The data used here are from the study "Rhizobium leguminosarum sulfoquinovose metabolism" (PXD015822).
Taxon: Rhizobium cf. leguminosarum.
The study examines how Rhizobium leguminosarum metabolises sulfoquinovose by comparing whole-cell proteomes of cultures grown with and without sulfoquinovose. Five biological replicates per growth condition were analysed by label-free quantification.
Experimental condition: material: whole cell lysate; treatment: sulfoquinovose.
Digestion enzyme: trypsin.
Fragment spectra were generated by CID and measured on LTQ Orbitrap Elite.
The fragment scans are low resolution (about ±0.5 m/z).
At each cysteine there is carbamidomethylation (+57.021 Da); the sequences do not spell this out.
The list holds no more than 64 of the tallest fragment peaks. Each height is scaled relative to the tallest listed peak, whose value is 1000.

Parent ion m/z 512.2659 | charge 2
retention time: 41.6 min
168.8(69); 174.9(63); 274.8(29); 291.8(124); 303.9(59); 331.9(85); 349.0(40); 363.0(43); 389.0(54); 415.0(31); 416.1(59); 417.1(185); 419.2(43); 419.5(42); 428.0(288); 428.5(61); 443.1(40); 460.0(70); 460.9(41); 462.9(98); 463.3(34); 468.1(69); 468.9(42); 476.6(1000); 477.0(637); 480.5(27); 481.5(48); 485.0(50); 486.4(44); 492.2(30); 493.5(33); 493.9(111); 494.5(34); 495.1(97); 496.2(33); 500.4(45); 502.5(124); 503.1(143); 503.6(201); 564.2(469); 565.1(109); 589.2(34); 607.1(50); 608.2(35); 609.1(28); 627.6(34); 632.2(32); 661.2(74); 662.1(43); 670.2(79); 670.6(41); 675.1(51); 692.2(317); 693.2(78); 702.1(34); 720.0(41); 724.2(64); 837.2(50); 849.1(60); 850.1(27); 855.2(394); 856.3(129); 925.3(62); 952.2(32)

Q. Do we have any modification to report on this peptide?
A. No, none.

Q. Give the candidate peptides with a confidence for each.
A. APYQFIER
ID confidence: very strong, 99%

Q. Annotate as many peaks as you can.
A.
174.9: y1 +R
417.1: y3 +IE
564.2: y4 +F
692.2: y5 +Q
855.2: y6 +Y
428.0: y6++
476.6: y7++ +P
168.8: b2 +AP
331.9: b3 +Y
460.0: b4 +Q
607.1: b5 +F
675.1: y5-NH3
837.2: y6-H2O
443.1: b4-NH3
589.2: b5-H2O
702.1: b6-H2O
503.1: precursor-H2O++
565.1: y4 M+1
693.2: y5 M+1
856.3: y6 M+1

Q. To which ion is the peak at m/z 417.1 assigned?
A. The ion y3 gives the peak at m/z 417.1; it corresponds to the last 3 residues (IER), charge 1+.